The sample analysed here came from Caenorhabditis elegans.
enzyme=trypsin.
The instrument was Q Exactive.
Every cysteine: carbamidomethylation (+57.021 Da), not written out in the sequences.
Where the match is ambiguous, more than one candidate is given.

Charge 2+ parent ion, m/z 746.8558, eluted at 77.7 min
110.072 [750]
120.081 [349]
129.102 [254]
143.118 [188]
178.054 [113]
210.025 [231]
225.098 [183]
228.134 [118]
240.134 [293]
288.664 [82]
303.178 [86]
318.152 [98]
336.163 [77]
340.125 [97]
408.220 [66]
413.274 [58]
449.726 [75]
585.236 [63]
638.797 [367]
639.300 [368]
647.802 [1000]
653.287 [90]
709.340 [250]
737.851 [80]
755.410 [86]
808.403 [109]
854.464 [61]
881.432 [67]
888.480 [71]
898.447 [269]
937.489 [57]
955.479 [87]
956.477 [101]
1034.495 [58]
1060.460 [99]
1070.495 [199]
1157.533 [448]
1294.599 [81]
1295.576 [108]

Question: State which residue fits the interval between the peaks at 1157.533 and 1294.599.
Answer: The residue mass of histidine (H) is 137.059, which matches the gap of 137.066.

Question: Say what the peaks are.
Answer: immonium H (110.072), immonium F (120.081), int HS (225.098), b3-H2O (318.152), b3 (336.163), int HSD (340.125), y11-H2O++ (638.797), y11-NH3++ (639.300), y11++ (647.802), y6 (709.340), parent-H2O++ (737.851), y7 (808.403), y8 (955.479), y8 iso1 (956.477), y9 (1070.495), y10 (1157.533), y11 (1294.599)

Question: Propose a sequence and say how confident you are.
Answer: {"TPHSDFVFANAMR": "near certain"}